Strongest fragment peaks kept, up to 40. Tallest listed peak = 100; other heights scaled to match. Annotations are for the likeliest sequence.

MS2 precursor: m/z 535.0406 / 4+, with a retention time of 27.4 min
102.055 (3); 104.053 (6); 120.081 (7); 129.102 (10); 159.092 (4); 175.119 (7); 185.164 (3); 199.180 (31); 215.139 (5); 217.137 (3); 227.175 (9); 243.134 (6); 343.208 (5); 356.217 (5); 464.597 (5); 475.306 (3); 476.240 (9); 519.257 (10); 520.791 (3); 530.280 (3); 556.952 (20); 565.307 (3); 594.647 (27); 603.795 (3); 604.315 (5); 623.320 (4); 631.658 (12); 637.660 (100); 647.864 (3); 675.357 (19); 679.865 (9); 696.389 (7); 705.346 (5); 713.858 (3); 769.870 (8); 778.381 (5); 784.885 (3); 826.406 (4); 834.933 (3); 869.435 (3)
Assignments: 175.119 = y1 +R, 343.208 = y3 +PA, 520.791 = y9++, 713.858 = y13++, 476.240 = y13+++, 778.381 = y14++ +E, 519.257 = y14+++, 834.933 = y15++ +I, 556.952 = y15+++, 594.647 = y16+++ +L, 637.660 = y17+++ +E, 675.357 = y18+++ +I, 227.175 = b2 +LI, 356.217 = b3 +E, 705.346 = y13-NH3++, 769.870 = y14-NH3++, 826.406 = y15-NH3++, 199.180 = a2, 215.139 = int IE-CO, 243.134 = int IE, 102.055 = imm(E)
Candidate peptides: {"LIELIEGEAERARQGEPAR": "very high, 99%"}
Modified residues: none
Elemental formula: C90H153N29O31
Error: +2.1 ppm
Share of listed intensity explained: 75%
Cleavages seen: 9 of 18
From protein: Polyphosphate kinase (ppk, B2UQN5)
Protein's organism: Akkermansia muciniphila
Measured neutral mass: 2136.133 Da

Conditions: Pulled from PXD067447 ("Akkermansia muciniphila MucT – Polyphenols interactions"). The sample originates from Akkermansia muciniphila ATCC BAA-835. Sample details: strain: MucT (ATCC BAA-835); material: cells; medium: basal medium; treatment: vehicle control; time: 21 h. The digestion used trypsin. Mass spectrometer: Orbitrap Exploris 480. Fragmentation method: HCD.